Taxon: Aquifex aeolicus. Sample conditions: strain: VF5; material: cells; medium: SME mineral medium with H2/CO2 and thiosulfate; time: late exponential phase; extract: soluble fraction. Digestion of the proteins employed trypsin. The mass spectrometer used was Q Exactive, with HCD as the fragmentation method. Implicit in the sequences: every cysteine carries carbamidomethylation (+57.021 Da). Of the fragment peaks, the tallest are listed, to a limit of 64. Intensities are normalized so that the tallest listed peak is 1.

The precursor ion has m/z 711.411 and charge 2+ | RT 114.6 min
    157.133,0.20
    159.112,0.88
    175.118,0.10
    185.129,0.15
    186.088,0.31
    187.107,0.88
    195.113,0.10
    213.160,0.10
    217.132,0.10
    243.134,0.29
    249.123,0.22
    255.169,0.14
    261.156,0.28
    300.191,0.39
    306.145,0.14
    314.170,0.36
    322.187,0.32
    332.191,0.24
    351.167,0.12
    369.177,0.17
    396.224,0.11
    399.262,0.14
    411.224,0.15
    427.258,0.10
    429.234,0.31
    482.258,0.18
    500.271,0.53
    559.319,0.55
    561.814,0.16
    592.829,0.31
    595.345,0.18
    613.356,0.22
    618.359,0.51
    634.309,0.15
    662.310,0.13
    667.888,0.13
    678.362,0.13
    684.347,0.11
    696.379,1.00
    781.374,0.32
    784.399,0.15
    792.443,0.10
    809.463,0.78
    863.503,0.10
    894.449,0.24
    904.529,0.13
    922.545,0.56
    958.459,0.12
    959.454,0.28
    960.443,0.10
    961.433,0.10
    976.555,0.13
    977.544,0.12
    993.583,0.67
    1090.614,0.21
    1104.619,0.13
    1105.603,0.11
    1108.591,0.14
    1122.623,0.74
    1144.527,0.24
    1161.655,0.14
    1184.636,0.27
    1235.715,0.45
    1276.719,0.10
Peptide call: SVIEALIHGGIANK
P(correct): 99%
Mods: none; Intensity explained: 72%; Bond coverage: 11 of 13; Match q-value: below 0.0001; From protein: CTP synthase (pyrG, O67353); Observed mass: 1420.807 Da; Stretches of unproven order: N13-K14
Interpreted peaks: 157.133 (int(AL-CO)), 159.112 (a2), 185.129 (int(AL)), 186.088 (int(AN)), 187.107 (b2), 213.160 (int(VI)), 243.134 (int(IE)), 261.156 (y2), 300.191 (b3), 314.170 (int(IEA)), 332.191 (y3), 411.224 (b4-H2O), 427.258 (int(IEAL)), 429.234 (b4), 482.258 (b5-H2O), 500.271 (b5), 559.319 (y6), 561.814 (y11(2+)), 595.345 (b6-H2O), 613.356 (b6), 618.359 (y12(2+)), 667.888 (y13(2+)), 696.379 (y7), 792.443 (y8-NH3), 809.463 (y8), 863.503 (b8), 922.545 (y9), 976.555 (y10-NH3), 977.544 (b10), 993.583 (y10), 1090.614 (b11), 1104.619 (y11-H2O), 1105.603 (y11-NH3), 1122.623 (y11), 1161.655 (b12), 1235.715 (y12)